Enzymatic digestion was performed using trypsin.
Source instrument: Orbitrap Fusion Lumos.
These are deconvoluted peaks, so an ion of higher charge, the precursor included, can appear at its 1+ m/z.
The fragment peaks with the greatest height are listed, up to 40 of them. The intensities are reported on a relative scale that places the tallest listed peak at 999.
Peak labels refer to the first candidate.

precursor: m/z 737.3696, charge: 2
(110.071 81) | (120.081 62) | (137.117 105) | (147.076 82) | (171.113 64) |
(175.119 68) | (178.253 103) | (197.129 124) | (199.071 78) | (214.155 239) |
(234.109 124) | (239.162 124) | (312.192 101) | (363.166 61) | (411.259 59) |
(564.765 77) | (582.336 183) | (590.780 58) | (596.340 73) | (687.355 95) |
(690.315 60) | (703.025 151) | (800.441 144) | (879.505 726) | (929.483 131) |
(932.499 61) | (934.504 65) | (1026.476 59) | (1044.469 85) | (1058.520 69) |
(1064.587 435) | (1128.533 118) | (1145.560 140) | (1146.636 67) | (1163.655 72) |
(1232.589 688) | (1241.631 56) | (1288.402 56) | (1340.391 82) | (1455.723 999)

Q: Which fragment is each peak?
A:
y5: 687.355
y6: 800.441
y7: 929.483
y8: 1058.520
y9: 1145.560
y10: 1232.589
y1-H2O: 137.117
y9-NH3: 1128.533
y9-NH3^2: 564.765
b9-H2O: 1026.476
a2: 214.155
imm F: 120.081

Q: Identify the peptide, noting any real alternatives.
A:
- QLSSEELEQFQK[+8.0142] 99%

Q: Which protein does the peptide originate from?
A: Isoleucine--tRNA ligase, cytoplasmic (IARS1, P41252), residues 918 to 929.

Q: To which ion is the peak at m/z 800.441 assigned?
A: The annotation at m/z 800.441 is y6, which stands for the last 6 residues (LEQFQK), charge 1+.

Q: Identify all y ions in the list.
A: y5, y6, y7, y8, y9 and y10.

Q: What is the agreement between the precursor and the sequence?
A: The theoretical value, m/z 737.3692, yields a relative error of +0.5 ppm.